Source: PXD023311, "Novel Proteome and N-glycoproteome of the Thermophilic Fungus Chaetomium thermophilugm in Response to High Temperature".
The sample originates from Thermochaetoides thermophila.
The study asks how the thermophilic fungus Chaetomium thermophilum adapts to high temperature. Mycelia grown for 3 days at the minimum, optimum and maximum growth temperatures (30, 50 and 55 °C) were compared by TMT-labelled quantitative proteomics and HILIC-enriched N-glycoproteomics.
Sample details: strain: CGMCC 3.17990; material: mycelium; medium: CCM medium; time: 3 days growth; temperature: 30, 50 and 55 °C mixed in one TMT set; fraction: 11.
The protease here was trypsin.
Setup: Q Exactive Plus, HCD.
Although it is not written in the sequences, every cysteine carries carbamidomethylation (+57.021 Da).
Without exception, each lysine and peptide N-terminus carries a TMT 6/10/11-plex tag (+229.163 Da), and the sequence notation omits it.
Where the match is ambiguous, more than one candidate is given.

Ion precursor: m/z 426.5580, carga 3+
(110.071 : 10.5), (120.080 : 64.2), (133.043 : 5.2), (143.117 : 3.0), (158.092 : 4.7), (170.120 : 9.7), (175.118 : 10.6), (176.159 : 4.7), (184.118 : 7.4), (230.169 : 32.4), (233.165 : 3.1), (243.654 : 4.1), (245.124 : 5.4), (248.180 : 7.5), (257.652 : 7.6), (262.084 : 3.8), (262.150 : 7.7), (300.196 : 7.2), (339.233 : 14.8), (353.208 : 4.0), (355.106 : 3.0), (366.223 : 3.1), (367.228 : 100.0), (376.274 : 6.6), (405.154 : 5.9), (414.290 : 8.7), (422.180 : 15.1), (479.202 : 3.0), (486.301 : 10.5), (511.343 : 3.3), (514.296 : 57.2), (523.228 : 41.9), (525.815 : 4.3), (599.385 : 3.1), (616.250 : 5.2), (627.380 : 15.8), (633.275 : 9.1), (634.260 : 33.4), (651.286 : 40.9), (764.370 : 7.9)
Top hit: HFLQTCSR
Conf.: 0.99
Molecular formula: C52[13C]4H89N16[15N]O15S | Monoisotopic mass: 1276.6549 Da | Share of listed intensity explained: 86% | Cleavages seen: 7 of 7 | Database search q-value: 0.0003 | Protein: Alpha,alpha-trehalose phosphate synthase subunit-like protein (CTHT_0055710, G0SC30) | Taxon: Chaetomium thermophilum | Measured neutral mass: 1276.652 Da
Explained peaks: 110.071: immonium H | 120.080: immonium F | 133.043: immonium C(cam) | 158.092: y1-NH3 | 175.118: y1 | 184.118: b1(2+) | 230.169: tag ion | 245.124: y2-NH3 | 257.652: b2(2+) | 262.084: internal-TC | 262.150: y2 | 339.233: a1 | 367.228: b1 | 405.154: y3-NH3 | 422.180: y3 | 486.301: a2 | 514.296: b2 | 523.228: y4 | 599.385: a3 | 627.380: b3 | 633.275: y5-H2O | 634.260: y5-NH3 | 651.286: y5 | 764.370: y6